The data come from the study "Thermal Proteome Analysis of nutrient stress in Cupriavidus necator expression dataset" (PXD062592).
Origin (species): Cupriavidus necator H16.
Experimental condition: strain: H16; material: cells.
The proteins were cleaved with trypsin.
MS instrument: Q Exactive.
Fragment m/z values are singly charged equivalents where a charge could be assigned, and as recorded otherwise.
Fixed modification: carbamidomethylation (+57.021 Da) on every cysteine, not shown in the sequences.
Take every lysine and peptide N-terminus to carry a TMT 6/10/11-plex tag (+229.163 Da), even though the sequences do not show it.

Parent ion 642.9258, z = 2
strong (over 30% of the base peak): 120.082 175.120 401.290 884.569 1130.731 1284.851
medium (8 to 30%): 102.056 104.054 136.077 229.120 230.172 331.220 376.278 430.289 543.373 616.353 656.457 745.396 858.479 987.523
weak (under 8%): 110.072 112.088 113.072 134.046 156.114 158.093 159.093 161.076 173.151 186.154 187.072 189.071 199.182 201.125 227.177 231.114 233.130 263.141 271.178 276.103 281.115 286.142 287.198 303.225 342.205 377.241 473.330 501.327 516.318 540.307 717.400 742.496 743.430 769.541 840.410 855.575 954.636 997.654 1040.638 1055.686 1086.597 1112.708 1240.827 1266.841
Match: TVLLLDILR
Match probability: 99%
PTMs: only the fixed ones | Elemental formula: C57[13C]4H110N13[15N]O15 | Theoretical neutral mass: 1283.8380 Da | Error: -0.7 ppm | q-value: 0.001 | From protein: DUF3141 domain-containing protein (H16_A0671, Q0KDV2) | Measured neutral mass: 1283.837 Da | Stretches of unproven order: none
Peak assignments:
imm. R-NH3	112.088
y(1)-NH3	158.093
y(1)	175.120
whole tag	230.172
y(2)-NH3	271.178
a(1)	303.225
b(1)	331.220
LLD internal	342.205
y(3)	401.290
b(2)	430.289
y(4)	516.318
b(3)	543.373
b(4)	656.457
y(6)	742.496
b(5)	769.541
y(7)	855.575
b(6)	884.569
y(8)	954.636
b(7)	997.654
p	1284.851